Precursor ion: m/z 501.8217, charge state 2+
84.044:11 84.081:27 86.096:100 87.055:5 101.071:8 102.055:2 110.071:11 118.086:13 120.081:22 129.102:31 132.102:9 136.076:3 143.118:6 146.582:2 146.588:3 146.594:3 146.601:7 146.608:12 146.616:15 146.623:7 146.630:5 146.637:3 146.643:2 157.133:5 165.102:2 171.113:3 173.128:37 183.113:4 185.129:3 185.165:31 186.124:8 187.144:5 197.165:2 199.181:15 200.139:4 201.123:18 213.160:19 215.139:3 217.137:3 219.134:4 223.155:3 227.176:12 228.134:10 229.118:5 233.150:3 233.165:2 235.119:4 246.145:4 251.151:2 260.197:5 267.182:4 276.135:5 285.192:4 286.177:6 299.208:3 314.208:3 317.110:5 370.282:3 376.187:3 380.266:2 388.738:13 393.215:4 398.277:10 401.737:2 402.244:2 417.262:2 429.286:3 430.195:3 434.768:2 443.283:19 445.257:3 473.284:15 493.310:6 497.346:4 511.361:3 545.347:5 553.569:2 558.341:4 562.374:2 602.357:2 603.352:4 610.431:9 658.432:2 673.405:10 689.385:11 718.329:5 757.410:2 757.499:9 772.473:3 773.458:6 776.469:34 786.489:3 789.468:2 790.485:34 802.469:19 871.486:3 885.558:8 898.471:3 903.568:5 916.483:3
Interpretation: VLGKVIFQV (99%)
Modified residues: none; Chemical formula: C49H83N11O11; Intensity explained: 45%; Bonds covered: 7 of 8; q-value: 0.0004; Protein: Piezo-type mechanosensitive ion channel component 2 (PIEZO2, Q9H5I5); Position in protein: 2256-2264; Protein's organism: Homo sapiens
Ions assigned:
- immonium Q-NH3, 84.044
- immonium K-NH3, 84.081
- immonium L/I, 86.096
- immonium Q, 101.071
- y1, 118.086
- immonium F, 120.081
- a2, 185.165
- b2, 213.160
- y2-H2O, 228.134
- y2-NH3, 229.118
- y2, 246.145
- internal GKV, 285.192
- internal LGK, 299.208
- a4, 370.282
- y3-NH3, 376.187
- b4-H2O, 380.266
- y3, 393.215
- b4, 398.277
- b8-NH3^2, 434.768
- b8^2, 443.283
- parent-NH3^2, 493.310
- b5, 497.346
- b6, 610.431
- b7, 757.499
- y7-NH3, 773.458
- y7, 790.485
- b8, 885.558
- y8, 903.568
Likely interfering peptide: SLLSNDLKL (2+), giving y1 132.102, b2 201.123, y2 260.197, b3 314.208, y5 602.357, y6 689.385, y7 802.469, b8 871.486

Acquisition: The sample derives from Homo sapiens. No protease step here; the peptides were measured undigested. Run on Orbitrap Fusion, fragmented with HCD.